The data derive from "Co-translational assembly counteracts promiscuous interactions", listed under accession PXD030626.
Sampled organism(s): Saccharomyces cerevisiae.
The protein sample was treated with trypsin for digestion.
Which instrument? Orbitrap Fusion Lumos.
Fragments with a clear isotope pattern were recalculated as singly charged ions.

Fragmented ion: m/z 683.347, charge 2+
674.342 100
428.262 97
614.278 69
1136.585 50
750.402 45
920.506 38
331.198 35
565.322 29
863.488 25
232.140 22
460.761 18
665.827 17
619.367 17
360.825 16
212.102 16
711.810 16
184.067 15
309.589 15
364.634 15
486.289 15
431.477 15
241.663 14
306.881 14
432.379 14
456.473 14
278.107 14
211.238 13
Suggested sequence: QTSEGLGQHPVGR
ID confidence: 0.99
Other possibilities: none found
Modifications: none | Share of listed intensity explained: 57% | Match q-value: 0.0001
Fragment annotation:
674.342 100 "prec-18(2+)"
428.262 97 "y4"
614.278 69 "none"
1136.585 50 "y11"
750.402 45 "y7"
920.506 38 "y9"
331.198 35 "none"
565.322 29 "y5"
863.488 25 "y8"
232.140 22 "y2"
460.761 18 "y9(2+)"
665.827 17 "none"
619.367 17 "none"
360.825 16 "none"
212.102 16 "b2-18"
711.810 16 "none"
184.067 15 "none"
309.589 15 "none"
364.634 15 "none"
486.289 15 "none"
431.477 15 "none"
241.663 14 "none"
306.881 14 "none"
432.379 14 "none"
456.473 14 "none"
278.107 14 "none"
211.238 13 "none"